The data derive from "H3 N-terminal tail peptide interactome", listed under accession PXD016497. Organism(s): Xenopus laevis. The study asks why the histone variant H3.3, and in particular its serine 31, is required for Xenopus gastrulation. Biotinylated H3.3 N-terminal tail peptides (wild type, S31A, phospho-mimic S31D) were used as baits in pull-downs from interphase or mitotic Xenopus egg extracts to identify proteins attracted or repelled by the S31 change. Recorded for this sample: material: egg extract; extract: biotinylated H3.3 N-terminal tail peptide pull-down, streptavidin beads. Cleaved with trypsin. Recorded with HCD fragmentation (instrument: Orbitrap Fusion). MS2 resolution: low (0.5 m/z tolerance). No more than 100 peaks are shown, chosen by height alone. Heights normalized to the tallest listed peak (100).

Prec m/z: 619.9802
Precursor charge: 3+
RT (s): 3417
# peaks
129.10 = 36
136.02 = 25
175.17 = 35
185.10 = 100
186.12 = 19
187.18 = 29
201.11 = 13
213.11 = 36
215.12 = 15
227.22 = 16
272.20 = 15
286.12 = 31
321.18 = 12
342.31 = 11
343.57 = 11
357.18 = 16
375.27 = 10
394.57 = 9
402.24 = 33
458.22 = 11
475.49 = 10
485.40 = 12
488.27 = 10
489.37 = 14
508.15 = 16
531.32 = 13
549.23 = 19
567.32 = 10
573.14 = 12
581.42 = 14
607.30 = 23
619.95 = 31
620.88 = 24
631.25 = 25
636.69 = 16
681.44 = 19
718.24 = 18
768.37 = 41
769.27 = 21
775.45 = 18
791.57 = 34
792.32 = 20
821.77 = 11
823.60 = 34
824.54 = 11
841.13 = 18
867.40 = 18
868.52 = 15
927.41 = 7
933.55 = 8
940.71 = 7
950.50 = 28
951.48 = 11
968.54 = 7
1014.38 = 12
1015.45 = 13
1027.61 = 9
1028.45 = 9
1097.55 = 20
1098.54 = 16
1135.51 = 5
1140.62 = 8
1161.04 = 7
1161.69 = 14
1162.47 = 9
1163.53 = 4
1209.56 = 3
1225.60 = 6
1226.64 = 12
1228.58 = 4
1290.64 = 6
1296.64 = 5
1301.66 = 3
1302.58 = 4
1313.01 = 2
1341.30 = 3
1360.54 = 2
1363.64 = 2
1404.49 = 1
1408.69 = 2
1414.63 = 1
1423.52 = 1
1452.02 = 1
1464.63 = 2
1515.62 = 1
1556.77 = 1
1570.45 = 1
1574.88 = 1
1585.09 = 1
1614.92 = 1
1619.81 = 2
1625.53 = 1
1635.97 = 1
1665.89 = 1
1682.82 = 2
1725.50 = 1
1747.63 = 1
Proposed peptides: {"IVGDLAQFM[Oxidation]VHNDLNR": "99%"}
Mods: oxidation on M9
Chemical formula: C80H128N24O25S
Precursor error: -0.8 ppm
Explained intensity: 34%
Measured neutral mass: 1856.919 Da
Order not fixed by the main ion series: I1-V2, G3-L5, A6-Q7, N12-D13, L14-N15
Marked peaks:
175.17: y1 +R
402.24: y3 +LN
631.25: y5 +ND
768.37: y6 +H
867.40: y7 +V
1014.38: y8 +M[Oxidation]
508.15: y8²⁺
581.42: y9²⁺ +F
1360.54: y11 +AQ
823.60: y14²⁺ +GDL
549.23: y14³⁺
213.11: b2 +IV
272.20: y2-NH3
1209.56: b11-H2O
185.10: a2
357.18: a4
769.27: y6 isotope